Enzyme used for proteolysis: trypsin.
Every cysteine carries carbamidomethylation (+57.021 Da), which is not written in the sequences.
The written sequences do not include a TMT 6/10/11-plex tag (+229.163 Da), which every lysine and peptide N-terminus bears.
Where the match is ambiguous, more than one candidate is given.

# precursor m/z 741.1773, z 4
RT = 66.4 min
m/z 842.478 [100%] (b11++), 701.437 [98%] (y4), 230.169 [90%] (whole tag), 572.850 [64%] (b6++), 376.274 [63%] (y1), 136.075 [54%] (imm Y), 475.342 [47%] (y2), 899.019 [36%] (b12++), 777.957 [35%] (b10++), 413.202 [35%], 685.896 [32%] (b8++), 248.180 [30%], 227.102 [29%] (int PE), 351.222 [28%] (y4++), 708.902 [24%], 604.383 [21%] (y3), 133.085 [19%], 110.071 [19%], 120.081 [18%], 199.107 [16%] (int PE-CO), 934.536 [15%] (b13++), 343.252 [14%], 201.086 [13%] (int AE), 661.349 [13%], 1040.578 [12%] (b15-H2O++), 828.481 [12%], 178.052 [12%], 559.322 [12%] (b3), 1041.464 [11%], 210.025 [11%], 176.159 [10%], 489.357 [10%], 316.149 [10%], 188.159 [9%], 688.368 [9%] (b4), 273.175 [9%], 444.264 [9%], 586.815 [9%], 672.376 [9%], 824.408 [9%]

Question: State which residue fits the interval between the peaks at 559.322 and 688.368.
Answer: The separation is 129.046, consistent with glutamate (E) at residue mass 129.043.

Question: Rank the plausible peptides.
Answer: TLDEVKPEIAELAETYPEVK
Estimated confidence: fairly high, 90%
Alternatives: none

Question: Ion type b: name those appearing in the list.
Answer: b3, b4, b6, b8, b10, b11, b12 and b13.